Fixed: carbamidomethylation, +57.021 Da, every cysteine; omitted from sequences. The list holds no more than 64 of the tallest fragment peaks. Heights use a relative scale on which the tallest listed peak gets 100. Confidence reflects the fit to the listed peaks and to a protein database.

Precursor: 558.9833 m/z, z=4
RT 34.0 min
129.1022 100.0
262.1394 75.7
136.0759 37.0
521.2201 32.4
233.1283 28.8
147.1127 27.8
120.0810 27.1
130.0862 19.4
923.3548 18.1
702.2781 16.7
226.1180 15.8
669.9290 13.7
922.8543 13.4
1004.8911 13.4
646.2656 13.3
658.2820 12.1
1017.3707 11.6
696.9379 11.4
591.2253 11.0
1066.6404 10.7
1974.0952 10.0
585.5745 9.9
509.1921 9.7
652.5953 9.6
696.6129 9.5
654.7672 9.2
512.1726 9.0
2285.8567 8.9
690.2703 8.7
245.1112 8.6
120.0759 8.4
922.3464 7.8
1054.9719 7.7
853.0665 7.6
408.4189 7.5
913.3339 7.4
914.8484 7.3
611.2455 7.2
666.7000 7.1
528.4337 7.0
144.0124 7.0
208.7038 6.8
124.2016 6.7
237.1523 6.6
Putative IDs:
* KPYCNFDKYDEDHSGDDK (confidence 99%)
PTMs: only the fixed ones
Mass error: -1.1 ppm
Matched intensity: 63%
Bond coverage: 9 of 17
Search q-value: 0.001
Observed mass: 2231.904 Da
Termini: one end was not made by the enzyme
Order not fixed by the main ion series: C4-D7, K8-Y9, D10-D12, S14-D16
Assigned peaks: 147.11 = y1, 262.14 = y2, 521.22 = y5, 658.28 = y6, 1017.37 = y9, 509.19 = y9^2+, 654.77 = y11^2+, 922.85 = y15^2+, 669.93 = y16^3+, 702.28 = y17^3+, 129.10 = y1-H2O, 130.09 = y1-NH3, 245.11 = y2-NH3, 646.27 = b5-NH3, 120.08 = Imm-F, 136.08 = Imm-Y, 923.35 = y15^2+ iso1

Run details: Digestion was done with trypsin. Instrument: Orbitrap Exploris 480 (fragmentation by HCD).